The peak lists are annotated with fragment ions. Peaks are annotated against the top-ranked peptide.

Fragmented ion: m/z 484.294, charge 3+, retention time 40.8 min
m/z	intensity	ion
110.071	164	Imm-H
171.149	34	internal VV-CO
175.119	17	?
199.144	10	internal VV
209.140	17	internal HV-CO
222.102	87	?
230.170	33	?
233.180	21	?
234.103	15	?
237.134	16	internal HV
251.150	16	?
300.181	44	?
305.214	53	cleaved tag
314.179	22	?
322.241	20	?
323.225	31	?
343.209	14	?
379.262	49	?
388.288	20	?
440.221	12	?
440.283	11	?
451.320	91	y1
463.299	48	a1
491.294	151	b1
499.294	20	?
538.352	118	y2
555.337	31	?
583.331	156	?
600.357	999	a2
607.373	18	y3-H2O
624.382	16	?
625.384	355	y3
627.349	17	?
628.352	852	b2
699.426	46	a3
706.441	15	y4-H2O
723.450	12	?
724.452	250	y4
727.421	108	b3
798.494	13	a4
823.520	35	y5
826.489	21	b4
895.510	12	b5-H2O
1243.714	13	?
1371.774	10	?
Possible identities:
  [TMTpro]-WHVVSSK[TMTpro] [99%]
PTMs: a TMTpro tag on the N-terminus and a TMTpro tag on K7
Calculated monoisotopic mass: 1449.8589 Da
Bond coverage: 6 of 6
Residues the ladder does not order: none

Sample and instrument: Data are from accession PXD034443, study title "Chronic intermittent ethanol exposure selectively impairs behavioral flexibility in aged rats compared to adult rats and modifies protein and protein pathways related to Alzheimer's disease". The sample derives from Rattus norvegicus. Conditions of this sample: material: hippocampus; time: young adult (8 weeks old at start); tmt mix: ethanol gavage and water gavage rats; fraction: 18. The protease used was trypsin. The data come from Q Exactive HF.